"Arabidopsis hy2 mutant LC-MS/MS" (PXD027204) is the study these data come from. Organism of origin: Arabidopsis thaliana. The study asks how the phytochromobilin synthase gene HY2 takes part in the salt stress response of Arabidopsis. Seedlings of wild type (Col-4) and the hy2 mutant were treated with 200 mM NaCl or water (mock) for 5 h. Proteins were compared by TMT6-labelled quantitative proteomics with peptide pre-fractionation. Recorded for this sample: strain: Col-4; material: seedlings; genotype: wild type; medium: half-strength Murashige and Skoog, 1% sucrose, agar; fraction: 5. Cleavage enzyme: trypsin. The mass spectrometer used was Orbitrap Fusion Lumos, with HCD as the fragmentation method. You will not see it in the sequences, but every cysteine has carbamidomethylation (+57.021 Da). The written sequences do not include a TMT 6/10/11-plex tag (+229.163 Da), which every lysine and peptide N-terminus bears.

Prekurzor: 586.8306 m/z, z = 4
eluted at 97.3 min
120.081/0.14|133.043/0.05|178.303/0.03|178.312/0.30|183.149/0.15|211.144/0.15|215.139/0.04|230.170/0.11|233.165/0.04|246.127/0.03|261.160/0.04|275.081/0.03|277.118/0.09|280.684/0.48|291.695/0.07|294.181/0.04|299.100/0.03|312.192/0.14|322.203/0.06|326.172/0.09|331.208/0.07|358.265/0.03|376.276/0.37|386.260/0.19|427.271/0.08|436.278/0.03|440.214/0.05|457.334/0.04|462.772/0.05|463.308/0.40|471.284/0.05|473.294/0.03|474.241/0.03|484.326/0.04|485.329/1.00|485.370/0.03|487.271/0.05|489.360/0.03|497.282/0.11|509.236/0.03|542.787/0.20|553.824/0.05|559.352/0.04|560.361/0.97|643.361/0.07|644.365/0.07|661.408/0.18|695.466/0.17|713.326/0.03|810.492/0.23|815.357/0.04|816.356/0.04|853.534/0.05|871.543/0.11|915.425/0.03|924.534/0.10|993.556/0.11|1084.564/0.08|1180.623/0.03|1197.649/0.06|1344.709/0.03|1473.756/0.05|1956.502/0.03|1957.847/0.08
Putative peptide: GVVPLDNCLFEPLTPSK
Probability: 99%
PTMs: only the fixed ones
Theoretical neutral mass: 2343.2914 Da
Error: +0.8 ppm
Bond coverage: 13 of 16
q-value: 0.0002
Protein: Glucan endo-1,3-beta-glucosidase 1 (At1g11820, O65399)
Order taken from the database: G1-V2, P4-L5, P12-L13
Explained peaks: 120.081 imm F, 133.043 imm C(cam), 183.149 int(PL-CO), 211.144 int(PL), 215.139 int(LT), 230.170 tag ion, 233.165 int(LF-CO), 261.160 int(LF), 275.081 int(NC), 277.118 int(FE), 280.684 y3++, 294.181 int(PLT-H2O), 312.192 int(PLT), 322.203 y4-H2O++, 326.172 int(PLD), 331.208 y4++, 358.265 a2, 376.276 y1, 386.260 b2, 427.271 y6-H2O++, 436.278 y6++, 440.214 int(PLDN), 457.334 a3, 463.308 y2, 485.329 b3, 560.361 y3, 661.408 y4, 695.466 b5, 713.326 int(PLDNCL), 810.492 b6, 853.534 y6-H2O, 871.543 y6, 924.534 b7, 1084.564 b8, 1180.623 b9-NH3, 1197.649 b9, 1344.709 b10, 1473.756 b11